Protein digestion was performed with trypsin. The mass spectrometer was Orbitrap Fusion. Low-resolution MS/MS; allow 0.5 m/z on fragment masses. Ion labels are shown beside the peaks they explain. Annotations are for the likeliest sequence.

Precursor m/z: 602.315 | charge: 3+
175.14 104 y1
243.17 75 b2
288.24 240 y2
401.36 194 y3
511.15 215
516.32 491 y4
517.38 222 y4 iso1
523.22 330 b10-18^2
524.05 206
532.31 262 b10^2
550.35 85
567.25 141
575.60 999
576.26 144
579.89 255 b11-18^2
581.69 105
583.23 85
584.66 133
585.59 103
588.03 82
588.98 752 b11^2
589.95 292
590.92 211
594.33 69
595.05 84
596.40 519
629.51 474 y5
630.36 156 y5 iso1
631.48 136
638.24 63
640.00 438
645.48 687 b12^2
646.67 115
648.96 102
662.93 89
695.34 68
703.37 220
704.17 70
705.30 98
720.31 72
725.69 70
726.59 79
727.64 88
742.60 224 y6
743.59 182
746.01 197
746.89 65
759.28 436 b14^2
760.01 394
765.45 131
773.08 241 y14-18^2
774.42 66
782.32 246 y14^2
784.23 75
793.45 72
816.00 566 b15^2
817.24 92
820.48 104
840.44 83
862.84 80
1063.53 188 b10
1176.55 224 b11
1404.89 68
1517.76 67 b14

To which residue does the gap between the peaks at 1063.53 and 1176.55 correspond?
Subtraction gives 113.02, which matches the residue mass of leucine or isoleucine (L/I) (113.08).

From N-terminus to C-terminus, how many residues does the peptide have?
Its length is 16 residues.

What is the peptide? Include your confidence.
LEAADDFETALIDLLR (prob. 98%)

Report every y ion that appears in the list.
y1, y2, y3, y4, y5, y6 and y14.

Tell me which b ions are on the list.
b2, b10, b11, b12, b14 and b15.

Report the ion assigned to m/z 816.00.
The peak at m/z 816.00 is b15^2: the first 15 residues (LEAADDFETALIDLL), charge 2+.